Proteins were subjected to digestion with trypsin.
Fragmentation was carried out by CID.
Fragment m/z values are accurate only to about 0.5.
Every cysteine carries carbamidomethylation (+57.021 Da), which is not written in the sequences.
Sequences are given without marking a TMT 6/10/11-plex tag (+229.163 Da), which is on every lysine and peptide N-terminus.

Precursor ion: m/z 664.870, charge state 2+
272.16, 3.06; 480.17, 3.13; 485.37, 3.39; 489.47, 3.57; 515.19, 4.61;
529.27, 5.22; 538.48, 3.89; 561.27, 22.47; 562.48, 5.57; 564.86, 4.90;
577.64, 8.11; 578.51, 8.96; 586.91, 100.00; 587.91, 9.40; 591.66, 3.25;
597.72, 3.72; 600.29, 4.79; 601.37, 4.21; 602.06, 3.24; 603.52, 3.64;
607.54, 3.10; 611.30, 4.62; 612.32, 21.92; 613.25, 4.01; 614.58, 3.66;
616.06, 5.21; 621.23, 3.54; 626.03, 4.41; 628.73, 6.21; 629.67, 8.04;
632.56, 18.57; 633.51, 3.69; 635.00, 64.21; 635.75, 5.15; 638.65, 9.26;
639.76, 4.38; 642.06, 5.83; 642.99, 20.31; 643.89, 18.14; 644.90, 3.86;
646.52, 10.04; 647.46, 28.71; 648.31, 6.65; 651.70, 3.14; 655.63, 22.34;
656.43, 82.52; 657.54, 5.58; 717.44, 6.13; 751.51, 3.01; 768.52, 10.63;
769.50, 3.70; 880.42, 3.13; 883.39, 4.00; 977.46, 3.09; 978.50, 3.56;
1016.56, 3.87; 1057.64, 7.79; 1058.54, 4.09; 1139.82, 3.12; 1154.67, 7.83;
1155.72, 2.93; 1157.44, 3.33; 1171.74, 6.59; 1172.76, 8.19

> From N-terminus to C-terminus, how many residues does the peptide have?
Number of residues: 10.

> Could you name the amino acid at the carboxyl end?
That is arginine (R).

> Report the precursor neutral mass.
The neutral mass is 1327.725 Da, from (m/z − 1.00728) × 2.

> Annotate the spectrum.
[(272.16, "y2+ +PR"), (612.32, "y6+"), (768.52, "y7+ +R"), (561.27, "b3+ +MAE"), (717.44, "b4+ +R"), (1057.64, "b8+"), (1154.67, "b9+ +P"), (751.51, "y7-NH3+"), (880.42, "y8-NH3+"), (613.25, "y6+ 13C"), (769.50, "y7+ 13C"), (1058.54, "b8+ 13C"), (1155.72, "b9+ 13C")]

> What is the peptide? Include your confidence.
MAERPTAAPR
Match confidence: 0.95

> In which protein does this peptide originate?
Anillin (ANLN, Q9NQW6), residues 23 to 32.

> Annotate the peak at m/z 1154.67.
m/z 1154.67, ion b9+, the first 9 residues (MAERPTAAP), charge 1+.

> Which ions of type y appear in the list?
y2, y6 and y7.

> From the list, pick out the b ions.
b3, b4, b8 and b9.